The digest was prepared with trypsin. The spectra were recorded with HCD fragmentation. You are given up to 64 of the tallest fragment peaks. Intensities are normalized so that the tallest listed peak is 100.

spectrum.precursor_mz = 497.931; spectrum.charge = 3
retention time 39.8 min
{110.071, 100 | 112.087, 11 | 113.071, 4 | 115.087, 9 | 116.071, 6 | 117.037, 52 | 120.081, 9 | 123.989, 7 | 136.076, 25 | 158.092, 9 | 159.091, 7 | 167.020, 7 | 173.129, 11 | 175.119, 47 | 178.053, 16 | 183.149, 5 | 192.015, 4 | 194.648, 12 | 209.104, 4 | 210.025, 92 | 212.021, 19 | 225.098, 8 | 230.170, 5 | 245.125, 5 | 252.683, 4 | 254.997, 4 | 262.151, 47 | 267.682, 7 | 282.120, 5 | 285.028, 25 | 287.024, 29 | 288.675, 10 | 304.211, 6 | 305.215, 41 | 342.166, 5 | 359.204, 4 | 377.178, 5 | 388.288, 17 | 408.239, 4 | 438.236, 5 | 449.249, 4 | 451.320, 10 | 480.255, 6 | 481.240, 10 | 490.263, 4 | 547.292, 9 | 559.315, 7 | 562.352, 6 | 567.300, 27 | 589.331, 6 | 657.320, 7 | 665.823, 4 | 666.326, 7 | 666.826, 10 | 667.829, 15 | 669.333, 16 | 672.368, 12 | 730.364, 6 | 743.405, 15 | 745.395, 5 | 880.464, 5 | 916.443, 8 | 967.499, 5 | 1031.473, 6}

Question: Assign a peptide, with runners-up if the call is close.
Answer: [TMTpro]-RDWYPAHSR [secure]

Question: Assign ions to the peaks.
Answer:
110.071	imm H
112.087	imm R-NH3
136.076	imm Y
158.092	y1-NH3
159.091	imm W
175.119	y1
245.125	y2-NH3
262.151	y2
288.675	b2++
305.215	cleaved tag
547.292	b6++
559.315	b2-NH3
567.300	y5
730.364	y6
745.395	b3-NH3
916.443	y7
1031.473	y8